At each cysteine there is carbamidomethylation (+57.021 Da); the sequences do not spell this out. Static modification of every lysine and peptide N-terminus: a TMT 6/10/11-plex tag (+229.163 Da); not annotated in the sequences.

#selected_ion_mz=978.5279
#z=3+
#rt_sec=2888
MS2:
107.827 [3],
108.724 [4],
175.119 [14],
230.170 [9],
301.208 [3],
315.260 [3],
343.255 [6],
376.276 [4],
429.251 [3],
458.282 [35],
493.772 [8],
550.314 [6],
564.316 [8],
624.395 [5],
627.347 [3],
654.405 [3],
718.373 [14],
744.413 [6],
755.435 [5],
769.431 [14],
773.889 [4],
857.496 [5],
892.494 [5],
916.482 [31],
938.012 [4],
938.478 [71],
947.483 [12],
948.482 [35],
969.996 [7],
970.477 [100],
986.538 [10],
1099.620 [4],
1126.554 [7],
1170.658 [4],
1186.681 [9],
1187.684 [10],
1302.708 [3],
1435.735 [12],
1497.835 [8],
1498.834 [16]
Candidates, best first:
1) LN[+0.9840]ATNIELATVQPGQNFHMFTK	98%
Modifications: deamidation on N2
Monoisotopic mass: 2932.5523 Da
Precursor error: +3.3 ppm
Intensity explained: 29%
Species: Rattus norvegicus
Observed mass: 2932.562 Da
Order taken from the database: A3-N5, T10-Q12, P13-F17, F20-T21
Identified fragments: cleaved tag at 230.170 | a1 at 315.260 | b1 at 343.255 | y1 at 376.276 | b2 at 458.282 | y3 at 624.395 | y10++ at 718.373 | b5 at 744.413 | y4 at 755.435 | y11-NH3++ at 773.889 | b6 at 857.496 | y5 at 892.494 | b7 at 986.538 | b8 at 1099.620 | b9 at 1170.658 | y10 at 1435.735 | b12 at 1498.834

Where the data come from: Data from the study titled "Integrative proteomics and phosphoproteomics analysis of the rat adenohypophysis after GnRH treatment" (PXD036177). The sample was taken from Rattus norvegicus. Proteolysis was carried out with trypsin. Fragment spectra were generated by HCD and measured on Q Exactive HF.